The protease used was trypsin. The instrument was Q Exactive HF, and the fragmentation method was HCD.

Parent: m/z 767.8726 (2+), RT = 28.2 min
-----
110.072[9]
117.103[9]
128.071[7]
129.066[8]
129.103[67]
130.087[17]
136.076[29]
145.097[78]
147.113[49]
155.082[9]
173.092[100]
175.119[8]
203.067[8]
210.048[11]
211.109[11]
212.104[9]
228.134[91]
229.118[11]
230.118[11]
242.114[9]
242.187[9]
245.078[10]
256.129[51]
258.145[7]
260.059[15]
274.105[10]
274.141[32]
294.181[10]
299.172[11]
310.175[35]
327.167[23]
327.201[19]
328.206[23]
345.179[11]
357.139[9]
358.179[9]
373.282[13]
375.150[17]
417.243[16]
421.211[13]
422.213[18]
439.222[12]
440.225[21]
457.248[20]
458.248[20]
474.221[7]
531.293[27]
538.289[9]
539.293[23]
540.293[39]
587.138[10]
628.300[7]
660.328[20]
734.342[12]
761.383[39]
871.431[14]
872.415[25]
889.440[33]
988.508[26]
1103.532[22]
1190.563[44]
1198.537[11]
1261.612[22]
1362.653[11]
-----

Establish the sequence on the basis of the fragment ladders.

The uncharged mass of the precursor at m/z 767.8726 (2+) is 1533.731 Da.

y series read C-terminus first; origin at water plus a proton (19.018):
y1 147.113: +128.095 = K
y? 417.243: +270.130 = a gap (could be N + R, in either order)
y? 531.293: +114.050 = N
y? 660.328: +129.035 = E
y? 761.383: +101.055 = T
y? 889.440: +128.057 = Q
y? 988.508: +99.068 = V
y? 1103.532: +115.024 = D
y? 1190.563: +87.031 = S
y? 1261.612: +71.049 = A
y? 1362.653: +101.041 = T
Going from the last y ion to the whole peptide (MH+): 172.08 = a gap (could be A + T, in either order)

b series (read from the N-terminus; start 1.007, a proton):
b2 173.092: +172.085 = a gap (could be A + T, in either order)
b3 274.141: +101.049 = T
b4 345.179: +71.038 = A

Putting the steps together: <172.085>TASDVQTEN<270.130>K. This is not a full sequence.

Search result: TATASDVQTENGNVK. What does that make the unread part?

The gap of 172.085 is TA, calculated 172.085.
The gap of 270.130 is GNV, calculated 270.133.
Whole peptide: calculated 1533.727 Da, measured 1533.731.

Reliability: very strong
Explained peaks: 129.103 [y1-H2O], 130.087 [y1-NH3], 145.097 [a2], 147.113 [y1], 155.082 [b2-H2O], 173.092 [b2], 203.067 [internal-SD], 228.134 [internal-VQ], 256.129 [b3-H2O], 274.105 [internal-ASD], 274.141 [b3], 327.167 [b4-H2O], 345.179 [b4], 375.150 [internal-TASD], 417.243 [y4], 531.293 [y5], 628.300 [b7-H2O], 660.328 [y6], 761.383 [y7], 871.431 [y8-H2O], 872.415 [y8-NH3], 889.440 [y8], 988.508 [y9], 1103.532 [y10], 1190.563 [y11], 1261.612 [y12], 1362.653 [y13]